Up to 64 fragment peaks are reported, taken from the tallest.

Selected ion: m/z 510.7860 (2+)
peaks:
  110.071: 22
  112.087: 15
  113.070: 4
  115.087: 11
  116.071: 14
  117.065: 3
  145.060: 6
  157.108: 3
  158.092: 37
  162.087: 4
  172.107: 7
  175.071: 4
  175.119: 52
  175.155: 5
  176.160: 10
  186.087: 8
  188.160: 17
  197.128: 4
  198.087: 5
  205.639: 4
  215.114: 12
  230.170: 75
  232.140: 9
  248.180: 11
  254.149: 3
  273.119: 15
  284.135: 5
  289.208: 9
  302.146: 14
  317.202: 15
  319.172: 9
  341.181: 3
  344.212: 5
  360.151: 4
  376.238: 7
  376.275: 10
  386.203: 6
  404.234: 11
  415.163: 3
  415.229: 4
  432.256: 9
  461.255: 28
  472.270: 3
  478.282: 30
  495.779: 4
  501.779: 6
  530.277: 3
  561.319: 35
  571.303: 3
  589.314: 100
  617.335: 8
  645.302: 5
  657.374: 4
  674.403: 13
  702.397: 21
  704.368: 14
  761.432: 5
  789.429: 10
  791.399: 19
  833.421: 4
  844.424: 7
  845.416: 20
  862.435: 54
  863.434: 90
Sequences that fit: {"[+229.1629]-SSGQLSGR": "confident"}
PTMs: a TMT 6/10/11-plex tag on the N-terminus
Explained intensity: 57%
Bond coverage: 7 of 7
Source protein: NHS-like protein 3 (NHSL3, Q9P206)
Species: Homo sapiens
Neutral mass: 1019.557 Da
Order not shown by the fragments: none
Identified fragments:
| m/z | ion |
|---|---|
| 112.087 | imm(R-NH3) |
| 157.108 | y1-H2O |
| 158.092 | y1-NH3 |
| 175.119 | y1 |
| 215.114 | y2-NH3 |
| 230.170 | cleaved tag |
| 232.140 | y2 |
| 273.119 | int. SGQ |
| 289.208 | a1 |
| 302.146 | y3-NH3 |
| 317.202 | b1 |
| 319.172 | y3 |
| 376.238 | a2 |
| 386.203 | int. SGQL |
| 404.234 | b2 |
| 415.229 | y4-NH3 |
| 432.256 | y4 |
| 461.255 | b3 |
| 501.779 | prec-H2O^2 |
| 561.319 | a4 |
| 571.303 | b4-H2O |
| 589.314 | b4 |
| 617.335 | y6 |
| 674.403 | a5 |
| 702.397 | b5 |
| 704.368 | y7 |
| 761.432 | a6 |
| 789.429 | b6 |

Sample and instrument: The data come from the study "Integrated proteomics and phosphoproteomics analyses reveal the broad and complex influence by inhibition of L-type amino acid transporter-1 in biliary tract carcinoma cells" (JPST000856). Organism: Homo sapiens. Sample conditions: strain: KKU-213; material: biliary tract cancer cells; extract: whole proteome. Protease used: trypsin. MS/MS acquired on Q Exactive.